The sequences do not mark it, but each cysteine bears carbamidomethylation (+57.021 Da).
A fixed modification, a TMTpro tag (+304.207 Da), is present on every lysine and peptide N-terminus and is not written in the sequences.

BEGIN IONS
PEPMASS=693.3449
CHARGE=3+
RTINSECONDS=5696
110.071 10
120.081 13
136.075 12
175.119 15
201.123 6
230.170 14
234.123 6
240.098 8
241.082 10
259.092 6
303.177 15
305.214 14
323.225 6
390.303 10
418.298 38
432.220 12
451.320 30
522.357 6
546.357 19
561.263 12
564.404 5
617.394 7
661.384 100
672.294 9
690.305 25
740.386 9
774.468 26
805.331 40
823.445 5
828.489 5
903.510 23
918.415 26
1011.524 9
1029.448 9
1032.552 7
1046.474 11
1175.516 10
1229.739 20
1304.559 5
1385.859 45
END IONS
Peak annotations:
  175.12 y1 +R
  303.18 y3 +GA
  432.22 y4 +E
  561.26 y5 +E
  690.31 y6 +E
  805.33 y7 +D
  918.42 y8 +L
  1046.47 y9 +Q
  1175.52 y10 +E
  1304.56 y11 +E
  418.30 b1 +I
  546.36 b2 +Q
  661.38 b3 +D
  774.47 b4 +L
  903.51 b5 +E
  1032.55 b6 +E
  672.29 y6-H2O
  1029.45 y9-NH3
  390.30 a1
  241.08 internal-EE-H2O
  259.09 internal-EE
  305.21 cleaved tag
Peptide matches:
* IQDLEEQLDEEEGAR (99%)
Mods: only the fixed ones; Theoretical neutral mass: 2077.0136 Da; Precursor mass error: -0.3 ppm; Bond coverage: 13 of 14; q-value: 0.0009; Protein: Myosin-10 (Myh10, Q61879); Species: Mus musculus; Precursor neutral mass: 2077.013 Da; Order not shown by the fragments: G13-A14

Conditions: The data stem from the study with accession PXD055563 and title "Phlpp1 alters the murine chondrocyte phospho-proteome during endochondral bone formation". Species: Mus musculus. Conditions of this sample: material: chondrocytes; extract: total protein (unenriched); fraction: 06. Proteins were digested with trypsin. MS used: Orbitrap Fusion Lumos.